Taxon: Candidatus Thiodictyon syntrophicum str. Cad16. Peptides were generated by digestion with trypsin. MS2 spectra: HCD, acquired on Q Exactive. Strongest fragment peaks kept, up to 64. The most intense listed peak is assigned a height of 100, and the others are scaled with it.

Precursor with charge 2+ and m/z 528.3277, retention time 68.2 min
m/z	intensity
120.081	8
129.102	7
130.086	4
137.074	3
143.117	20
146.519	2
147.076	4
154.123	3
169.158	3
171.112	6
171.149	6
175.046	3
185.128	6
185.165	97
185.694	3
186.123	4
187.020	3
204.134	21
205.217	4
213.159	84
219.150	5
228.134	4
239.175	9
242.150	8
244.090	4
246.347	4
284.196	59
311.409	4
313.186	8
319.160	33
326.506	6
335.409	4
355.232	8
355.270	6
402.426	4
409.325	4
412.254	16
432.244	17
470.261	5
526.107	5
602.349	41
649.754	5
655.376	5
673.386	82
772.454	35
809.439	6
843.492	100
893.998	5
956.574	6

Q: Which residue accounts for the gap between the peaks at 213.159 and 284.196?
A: The gap is 71.037, which matches alanine (A), residue mass 71.037.

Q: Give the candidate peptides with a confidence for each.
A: VLAVAGLLDGK
Reliability: firm

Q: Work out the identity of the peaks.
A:
y1-H2O	129.102
y1-NH3	130.086
AV-CO internal	143.117
AV internal	171.112
LA internal	185.128
a2	185.165
y2-H2O	186.123
y2	204.134
b2	213.159
VAG internal	228.134
AVA internal	242.150
b3	284.196
y3	319.160
LAVA internal	355.232
y4	432.244
y6	602.349
y7-H2O	655.376
y7	673.386
y8	772.454
y9	843.492
y10	956.574

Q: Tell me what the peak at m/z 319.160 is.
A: The peak at m/z 319.160 is the ion y3, which here means the last 3 residues (DGK), charge 1+.

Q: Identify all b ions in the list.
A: b2 and b3.

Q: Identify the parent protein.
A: DJ-1 family protein (THSYN_00140, A0A2K8U1S1), residues 107 to 117.